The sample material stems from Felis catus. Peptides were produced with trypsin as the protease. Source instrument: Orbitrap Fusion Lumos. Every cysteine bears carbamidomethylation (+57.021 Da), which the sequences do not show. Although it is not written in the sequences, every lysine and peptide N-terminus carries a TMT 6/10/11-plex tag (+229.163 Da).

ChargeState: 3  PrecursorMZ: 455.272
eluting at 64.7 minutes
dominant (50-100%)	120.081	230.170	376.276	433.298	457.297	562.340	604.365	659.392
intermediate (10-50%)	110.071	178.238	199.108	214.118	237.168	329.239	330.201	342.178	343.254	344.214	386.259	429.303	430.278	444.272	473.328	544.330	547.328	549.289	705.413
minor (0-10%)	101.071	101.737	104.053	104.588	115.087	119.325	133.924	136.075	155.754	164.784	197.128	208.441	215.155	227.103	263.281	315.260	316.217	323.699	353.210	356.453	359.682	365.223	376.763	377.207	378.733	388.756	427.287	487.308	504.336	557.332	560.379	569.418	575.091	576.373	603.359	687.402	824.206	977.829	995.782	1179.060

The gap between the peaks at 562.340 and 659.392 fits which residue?
gap=97.052; residue=proline (P); residue mass=97.053

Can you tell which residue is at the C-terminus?
Lysine, written K.

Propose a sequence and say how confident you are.
NIFTPEGK - confident, 99%

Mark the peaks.
y1 (376.276), y2 (433.298), y3 (562.340), y4 (659.392), y4 2+ (330.201), b1 (344.214), b2 (457.297), b3 (604.365), b4 (705.413), y3-H2O (544.330), b4-H2O (687.402), a1 (316.217), a2 (429.303), a3 (576.373), internal TP (199.108), internal PE (227.103), F immonium (120.081), intact tag (230.170)

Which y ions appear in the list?
y1, y2, y3 and y4.

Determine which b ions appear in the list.
b1, b2, b3 and b4.

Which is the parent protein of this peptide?
Solute carrier family 25 member 20 (SLC25A20, A0ABI8AT07), residues 195 to 202.

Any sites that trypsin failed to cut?
No missed sites.